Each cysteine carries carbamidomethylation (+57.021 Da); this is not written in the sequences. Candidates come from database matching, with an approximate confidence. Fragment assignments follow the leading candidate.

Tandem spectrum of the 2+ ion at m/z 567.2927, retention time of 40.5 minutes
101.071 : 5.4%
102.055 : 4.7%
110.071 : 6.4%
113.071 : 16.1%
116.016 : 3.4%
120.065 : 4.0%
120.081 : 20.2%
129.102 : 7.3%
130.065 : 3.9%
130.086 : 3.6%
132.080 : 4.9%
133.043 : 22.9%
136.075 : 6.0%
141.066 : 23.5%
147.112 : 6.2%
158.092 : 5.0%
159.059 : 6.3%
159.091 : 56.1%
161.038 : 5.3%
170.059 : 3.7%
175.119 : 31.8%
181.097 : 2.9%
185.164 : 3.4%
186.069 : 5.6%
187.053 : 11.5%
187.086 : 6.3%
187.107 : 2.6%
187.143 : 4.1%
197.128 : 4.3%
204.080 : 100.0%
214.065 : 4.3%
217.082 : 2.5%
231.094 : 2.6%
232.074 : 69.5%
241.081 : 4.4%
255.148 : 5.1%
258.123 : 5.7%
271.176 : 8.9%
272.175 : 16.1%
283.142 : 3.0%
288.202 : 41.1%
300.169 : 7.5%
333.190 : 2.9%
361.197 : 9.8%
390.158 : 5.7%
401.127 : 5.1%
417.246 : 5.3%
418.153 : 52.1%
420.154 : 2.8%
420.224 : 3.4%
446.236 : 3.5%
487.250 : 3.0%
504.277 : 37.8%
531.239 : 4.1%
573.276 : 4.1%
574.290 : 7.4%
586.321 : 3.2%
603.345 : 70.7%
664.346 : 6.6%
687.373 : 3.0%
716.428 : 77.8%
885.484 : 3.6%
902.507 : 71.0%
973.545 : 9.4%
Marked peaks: 102.055 is imm. E | 133.043 is a1 | 158.092 is y1-NH3 | 159.091 is imm. W | 175.119 is y1 | 187.107 is internal VS | 204.080 is a2 | 214.065 is b2-H2O | 217.082 is internal SE | 232.074 is b2 | 258.123 is internal AW | 271.176 is y2-NH3 | 272.175 is internal WL-CO | 288.202 is y2 | 300.169 is internal WL | 390.158 is a3 | 417.246 is y3 | 418.153 is b3 | 487.250 is y4-NH3 | 504.277 is y4 | 531.239 is b4 | 586.321 is y5-NH3 | 603.345 is y5 | 716.428 is y6 | 885.484 is y7-NH3 | 902.507 is y7 | 973.545 is y8
Peptide: CAWLVSELR 0.99
PTMs: only the fixed ones; Elemental formula: C50H80N14O14S; Calculated monoisotopic mass: 1132.5699 Da; Precursor mass error: +0.8 ppm; Bond coverage: 8 of 8; Measured neutral mass: 1132.571 Da; Order not fixed by the main ion series: none

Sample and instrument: Sampled organism(s): Homo sapiens. Recorded for this sample: run type: fraction series; strain: HCCLM3; material: cells; health: hepatocellular carcinoma; method: Q Exactive, data-dependent LC-MS/MS. Fragmentation used: HCD.